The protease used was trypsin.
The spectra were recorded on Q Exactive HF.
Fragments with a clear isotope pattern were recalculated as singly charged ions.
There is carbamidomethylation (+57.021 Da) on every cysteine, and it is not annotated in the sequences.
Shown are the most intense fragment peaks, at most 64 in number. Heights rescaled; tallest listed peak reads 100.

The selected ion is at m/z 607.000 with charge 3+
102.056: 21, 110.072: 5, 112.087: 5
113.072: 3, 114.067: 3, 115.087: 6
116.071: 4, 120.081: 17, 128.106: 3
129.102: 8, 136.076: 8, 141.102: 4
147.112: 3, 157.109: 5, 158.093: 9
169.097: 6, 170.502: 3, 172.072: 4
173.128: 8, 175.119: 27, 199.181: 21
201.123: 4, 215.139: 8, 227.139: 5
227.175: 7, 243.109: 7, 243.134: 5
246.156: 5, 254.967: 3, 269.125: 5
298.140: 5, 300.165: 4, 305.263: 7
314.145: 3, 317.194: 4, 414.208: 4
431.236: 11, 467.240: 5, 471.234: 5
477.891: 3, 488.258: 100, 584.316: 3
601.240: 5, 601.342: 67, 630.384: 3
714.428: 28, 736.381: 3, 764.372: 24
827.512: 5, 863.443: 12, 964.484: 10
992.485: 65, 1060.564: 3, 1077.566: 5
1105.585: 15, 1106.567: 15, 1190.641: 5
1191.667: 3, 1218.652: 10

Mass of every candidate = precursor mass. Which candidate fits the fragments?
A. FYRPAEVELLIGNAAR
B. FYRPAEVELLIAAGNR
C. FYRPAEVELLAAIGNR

Candidate A: FYRPAEVELLIGNAAR. Matching b and y ions: 13 for A, 11 for B and 10 for C.

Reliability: confident, 99%
What each peak is: 175.119 y1 | 246.156 y2 | 317.194 y3 | 431.236 y4 | 488.258 y5 | 601.342 y6 | 714.428 y7 | 827.512 y8 | 467.240 b3 | 764.372 b6 | 863.443 b7 | 992.485 b8 | 1218.652 b10 | 157.109 y1-H2O | 158.093 y1-NH3 | 300.165 y3-NH3 | 414.208 y4-NH3 | 471.234 y5-NH3 | 584.316 y6-NH3 | 736.381 a6 | 964.484 a8 | 141.102 internal PA-CO | 169.097 internal PA | 172.072 internal GN | 199.181 internal LL-CO | 215.139 internal EL-CO | 227.175 internal LL | 243.109 internal GNA | 243.134 internal EL | 298.140 internal PAE | 314.145 internal GNAA | 102.056 imm E | 112.087 imm R-NH3 | 120.081 imm F | 136.076 imm Y